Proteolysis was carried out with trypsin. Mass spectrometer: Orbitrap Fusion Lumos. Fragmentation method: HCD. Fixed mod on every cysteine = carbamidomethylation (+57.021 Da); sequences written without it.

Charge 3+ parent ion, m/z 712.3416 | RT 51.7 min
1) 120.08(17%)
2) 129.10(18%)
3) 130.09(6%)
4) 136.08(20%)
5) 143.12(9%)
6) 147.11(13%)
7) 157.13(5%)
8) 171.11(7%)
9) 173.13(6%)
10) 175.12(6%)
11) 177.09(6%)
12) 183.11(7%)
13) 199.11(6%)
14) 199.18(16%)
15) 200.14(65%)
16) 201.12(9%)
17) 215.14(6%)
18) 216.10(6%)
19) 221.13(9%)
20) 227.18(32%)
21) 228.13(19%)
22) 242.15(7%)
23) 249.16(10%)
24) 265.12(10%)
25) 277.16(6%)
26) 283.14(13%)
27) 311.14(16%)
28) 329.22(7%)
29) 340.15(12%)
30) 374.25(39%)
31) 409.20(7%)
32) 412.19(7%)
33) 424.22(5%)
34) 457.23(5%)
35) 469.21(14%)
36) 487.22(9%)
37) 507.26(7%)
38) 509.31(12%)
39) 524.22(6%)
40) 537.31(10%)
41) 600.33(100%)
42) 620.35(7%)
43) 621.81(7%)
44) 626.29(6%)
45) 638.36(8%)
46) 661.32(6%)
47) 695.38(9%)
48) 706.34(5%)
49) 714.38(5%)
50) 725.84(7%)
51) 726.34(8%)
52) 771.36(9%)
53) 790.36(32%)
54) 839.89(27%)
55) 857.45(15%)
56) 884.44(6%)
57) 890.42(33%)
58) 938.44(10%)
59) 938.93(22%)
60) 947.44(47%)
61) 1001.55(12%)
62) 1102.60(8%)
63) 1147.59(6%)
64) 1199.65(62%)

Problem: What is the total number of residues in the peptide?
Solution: Its length is 19 residues.

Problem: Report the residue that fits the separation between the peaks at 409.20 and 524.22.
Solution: The distance between the peaks is 115.02, which fits the residue mass of aspartate (D), 115.03.

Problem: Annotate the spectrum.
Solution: 147.11 (y1) | 409.20 (y3) | 524.22 (y4) | 661.32 (y11++) | 725.84 (y12++) | 790.36 (y13++) | 839.89 (y14++) | 890.42 (y15++) | 947.44 (y16++) | 242.15 (b3) | 129.10 (y1-H2O) | 130.09 (y1-NH3) | 938.44 (y16-H2O++) | 938.93 (y16-NH3++) | 706.34 (p-H2O+++) | 726.34 (y12++ isotope)

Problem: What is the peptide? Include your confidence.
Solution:
- AGINTVEELTNRTPDDMMK (99%)

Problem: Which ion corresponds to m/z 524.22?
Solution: What appears at m/z 524.22 is y4, namely the last 4 residues (DMMK), charge 1+.